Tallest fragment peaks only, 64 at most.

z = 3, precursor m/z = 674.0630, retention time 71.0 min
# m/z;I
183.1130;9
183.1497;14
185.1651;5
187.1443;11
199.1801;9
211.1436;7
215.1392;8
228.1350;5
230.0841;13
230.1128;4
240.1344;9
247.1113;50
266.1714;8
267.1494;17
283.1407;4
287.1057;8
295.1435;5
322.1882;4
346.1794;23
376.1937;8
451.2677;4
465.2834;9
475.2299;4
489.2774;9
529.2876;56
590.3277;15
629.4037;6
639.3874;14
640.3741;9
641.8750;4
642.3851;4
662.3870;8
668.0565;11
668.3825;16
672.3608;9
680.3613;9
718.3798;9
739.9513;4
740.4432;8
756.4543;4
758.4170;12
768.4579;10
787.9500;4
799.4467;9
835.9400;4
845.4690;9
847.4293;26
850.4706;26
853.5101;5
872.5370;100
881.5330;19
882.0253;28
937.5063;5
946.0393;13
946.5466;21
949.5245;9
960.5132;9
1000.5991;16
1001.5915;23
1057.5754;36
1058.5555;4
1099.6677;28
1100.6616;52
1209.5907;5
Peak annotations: 266.1714 [y4(2+)], 739.9513 [y13(2+)], 768.4579 [y14(2+)], 853.5101 [y16(2+)], 882.0253 [y17(2+)], 946.5466 [y18(2+)], 845.4690 [b17(2+)], 240.1344 [b2-H2O], 668.0565 [parent-H2O(3+)], 668.3825 [parent-NH3(3+)]
Peptide candidates:
  KEGGLGPLN(+0.98)IPLLADVTRR - 40%
  KEGGLGPLNIPLLADVTRR isolated at M+1 - 5%
  another sequence or form - 55%
The 1 Da shift has two readings: isotope or deamidation.
Precursor neutral mass: 2019.167 Da

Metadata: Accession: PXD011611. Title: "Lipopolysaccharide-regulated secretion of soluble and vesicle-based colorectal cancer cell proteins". Species sampled: Homo sapiens. Experimental condition: health: colorectal cancer. enzyme=trypsin. Mass spectrometer: Q Exactive. Fragmentation method: HCD.